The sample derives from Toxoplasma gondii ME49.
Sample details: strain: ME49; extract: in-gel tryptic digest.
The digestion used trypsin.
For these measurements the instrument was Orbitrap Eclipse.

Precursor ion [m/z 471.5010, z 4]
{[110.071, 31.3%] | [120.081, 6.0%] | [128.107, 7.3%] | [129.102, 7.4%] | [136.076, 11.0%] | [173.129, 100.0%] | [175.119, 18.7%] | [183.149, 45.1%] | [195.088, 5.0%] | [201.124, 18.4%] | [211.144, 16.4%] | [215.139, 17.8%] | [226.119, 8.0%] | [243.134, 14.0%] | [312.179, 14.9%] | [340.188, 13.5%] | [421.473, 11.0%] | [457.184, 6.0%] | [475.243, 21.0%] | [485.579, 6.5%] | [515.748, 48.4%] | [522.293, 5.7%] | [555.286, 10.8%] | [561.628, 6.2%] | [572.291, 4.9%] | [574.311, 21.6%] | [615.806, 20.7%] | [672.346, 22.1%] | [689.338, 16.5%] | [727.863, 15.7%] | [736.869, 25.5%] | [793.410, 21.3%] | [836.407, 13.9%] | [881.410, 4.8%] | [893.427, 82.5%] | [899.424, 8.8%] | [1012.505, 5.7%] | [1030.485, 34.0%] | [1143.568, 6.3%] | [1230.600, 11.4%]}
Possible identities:
1. TVPLEISLHGFDVYHR, 0.99
Error: +0.6 ppm
Intensity explained: 92%
Bond coverage: 14 of 15
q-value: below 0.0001
Source protein: Activating signal cointegrator 1 complex subunit 3 family 1 ASCC3L1, putative (TGME49_223390, S8G5E6)
Location: 1576-1591
Organism: Toxoplasma gondii
Order not fixed by the main ion series: T1-V2
Fragment annotation: [(110.071, "imm H"), (120.081, "imm F"), (136.076, "imm Y"), (173.129, "a2"), (175.119, "y1"), (183.149, "int PL-CO"), (195.088, "int HG"), (201.124, "b2"), (211.144, "int PL"), (215.139, "int LE-CO"), (243.134, "int LE"), (312.179, "y2"), (340.188, "int PLE"), (421.473, "y14⁴⁺"), (457.184, "int HGFD"), (475.243, "y3"), (515.748, "y8²⁺"), (522.293, "b5-H2O"), (561.628, "y14³⁺"), (572.291, "y9²⁺"), (574.311, "y4"), (615.806, "y10²⁺"), (672.346, "y11²⁺"), (689.338, "y5"), (727.863, "y12-H2O²⁺"), (736.869, "y12²⁺"), (793.410, "y13²⁺"), (836.407, "y6"), (893.427, "y7"), (1030.485, "y8"), (1143.568, "y9"), (1230.600, "y10")]